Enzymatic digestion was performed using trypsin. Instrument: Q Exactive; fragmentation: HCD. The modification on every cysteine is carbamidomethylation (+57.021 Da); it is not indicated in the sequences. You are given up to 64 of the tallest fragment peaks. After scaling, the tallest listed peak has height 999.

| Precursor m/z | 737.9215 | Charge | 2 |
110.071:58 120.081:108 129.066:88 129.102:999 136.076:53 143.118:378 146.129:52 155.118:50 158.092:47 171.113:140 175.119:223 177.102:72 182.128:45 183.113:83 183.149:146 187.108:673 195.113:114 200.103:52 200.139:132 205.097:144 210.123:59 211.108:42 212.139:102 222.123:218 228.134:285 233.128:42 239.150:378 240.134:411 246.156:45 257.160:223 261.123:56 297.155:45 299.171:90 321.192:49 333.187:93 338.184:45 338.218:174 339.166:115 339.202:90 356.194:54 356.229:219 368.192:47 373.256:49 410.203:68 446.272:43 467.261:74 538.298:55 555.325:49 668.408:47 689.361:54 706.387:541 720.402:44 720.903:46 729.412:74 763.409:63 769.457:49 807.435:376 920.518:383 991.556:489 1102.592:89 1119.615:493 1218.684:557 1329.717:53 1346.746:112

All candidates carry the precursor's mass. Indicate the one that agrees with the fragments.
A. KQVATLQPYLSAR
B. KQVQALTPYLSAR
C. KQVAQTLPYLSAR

B; KQVQALTPYLSAR. Count of matched b and y ions: 11 for A, 16 for B and 13 for C.

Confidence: 0.99
Fragment ions: 136.076 is immonium Y; 158.092 is y(1)-NH3; 175.119 is y(1); 200.103 is QA internal; 200.139 is QV-CO internal; 228.134 is QV internal; 233.128 is PY-CO internal; 239.150 is b(2)-H2O; 240.134 is b(2)-NH3; 246.156 is y(2); 257.160 is b(2); 261.123 is PY internal; 299.171 is VQA internal; 333.187 is y(3); 338.218 is b(3)-H2O; 339.202 is b(3)-NH3; 356.194 is QVQ internal; 356.229 is b(3); 446.272 is y(4); 467.261 is b(4)-NH3; 538.298 is b(5)-NH3; 555.325 is b(5); 668.408 is b(6); 689.361 is y(6)-NH3; 706.387 is y(6); 729.412 is prec-NH3++; 769.457 is b(7); 807.435 is y(7); 920.518 is y(8); 991.556 is y(9); 1102.592 is y(10)-NH3; 1119.615 is y(10); 1218.684 is y(11); 1329.717 is y(12)-NH3; 1346.746 is y(12)